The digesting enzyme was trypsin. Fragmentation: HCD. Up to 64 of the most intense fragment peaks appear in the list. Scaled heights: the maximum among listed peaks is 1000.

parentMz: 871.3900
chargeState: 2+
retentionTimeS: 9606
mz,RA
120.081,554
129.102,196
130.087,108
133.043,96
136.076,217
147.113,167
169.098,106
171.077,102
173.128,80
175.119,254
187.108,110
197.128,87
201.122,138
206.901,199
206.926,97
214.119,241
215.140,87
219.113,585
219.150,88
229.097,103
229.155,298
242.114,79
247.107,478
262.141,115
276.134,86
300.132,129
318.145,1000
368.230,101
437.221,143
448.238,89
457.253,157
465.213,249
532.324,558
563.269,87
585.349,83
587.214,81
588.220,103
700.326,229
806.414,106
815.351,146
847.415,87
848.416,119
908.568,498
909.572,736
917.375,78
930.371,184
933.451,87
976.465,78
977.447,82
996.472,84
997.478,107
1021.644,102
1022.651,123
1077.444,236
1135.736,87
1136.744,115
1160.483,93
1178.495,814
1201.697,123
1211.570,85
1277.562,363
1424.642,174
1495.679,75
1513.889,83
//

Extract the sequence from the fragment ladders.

The precursor ion at m/z 871.3900 carries charge 2+, so its neutral mass is 1740.765 Da.

y series, reading in from the C-terminus, initial value water plus a proton (19.018):
y1 147.113: +128.095 = K
y2 262.141: +115.028 = D
y? 448.238: +186.097 = a gap, perhaps W, or S + V
y? 563.269: +115.031 = D
y? 700.326: +137.057 = H
y? 815.351: +115.025 = D
y? 930.371: +115.020 = D
y? 1077.444: +147.073 = F
y? 1178.495: +101.051 = T
y? 1277.562: +99.067 = V
y? 1424.642: +147.080 = F
y? 1495.679: +71.037 = A
Gap between the last y ion and the whole peptide (MH+): 246.09 = a gap, perhaps M(+15.99) + V

From a start of one proton (1.007), the b ions read from the N-terminal end:
b2 247.107: +246.100 = a gap, perhaps M(+15.99) + V
b3 318.145: +71.038 = A
b4 465.213: +147.068 = F

From these steps alone: <246.100>AFVTFDDHD<186.097>DK.

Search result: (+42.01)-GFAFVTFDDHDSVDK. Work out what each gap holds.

(+42.01)-GF weighs 246.100, for the gap of 246.100.
SV weighs 186.100, for the gap of 186.097.
Total: 1740.763 Da calculated, 1740.765 Da from the precursor.

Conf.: 99%
Fragment annotation:
imm. F	120.081
y1-H2O	129.102
y1-NH3	130.087
y1	147.113
int(SV-H2O)	169.098
int(VT-CO)	173.128
int(SV)	187.108
int(VT)	201.122
a2	219.113
b2-H2O	229.097
b2	247.107
y2	262.141
b3-H2O	300.132
b3	318.145
a4	437.221
y4	448.238
b4	465.213
y5	563.269
y6	700.326
y7	815.351
y8	930.371
y9	1077.444
y10-H2O	1160.483
y10	1178.495
y11	1277.562
y12	1424.642
y13	1495.679